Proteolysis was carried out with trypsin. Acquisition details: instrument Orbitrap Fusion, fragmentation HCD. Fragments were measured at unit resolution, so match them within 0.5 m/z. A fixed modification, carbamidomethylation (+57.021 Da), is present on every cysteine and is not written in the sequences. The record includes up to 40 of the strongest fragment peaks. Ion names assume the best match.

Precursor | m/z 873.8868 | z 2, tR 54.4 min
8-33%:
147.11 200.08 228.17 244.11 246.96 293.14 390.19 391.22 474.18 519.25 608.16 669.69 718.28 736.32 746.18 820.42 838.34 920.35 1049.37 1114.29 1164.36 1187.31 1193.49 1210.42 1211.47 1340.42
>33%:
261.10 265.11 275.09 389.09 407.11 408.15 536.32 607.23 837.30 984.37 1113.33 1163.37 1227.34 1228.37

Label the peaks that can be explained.
147.11 = y1 +K, 261.10 = y2 +N, 536.32 = y4 +QF, 607.23 = y5 +A, 736.32 = y6 +E, 837.30 = y7 +T, 984.37 = y8 +M(+15.99), 1113.33 = y9 +E, 1227.34 = y10 +N, 1340.42 = y11 +L, 293.14 = b2 +EY, 407.11 = b3 +N, 1211.47 = b10, 244.11 = y2-NH3, 391.22 = y3-NH3, 519.25 = y4-NH3, 718.28 = y6-H2O, 820.42 = y7-NH3, 1210.42 = y10-NH3, 275.09 = b2-H2O, 389.09 = b3-H2O, 746.18 = b6-NH3, 1193.49 = b10-H2O, 265.11 = a2, 608.16 = y5 iso1, 838.34 = y7 iso1, 1114.29 = y9 iso1, 1228.37 = y10 iso1

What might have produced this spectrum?
EYNLNEM(+15.99)TEAQFNK
Assignment confidence: 99%
Also possible: none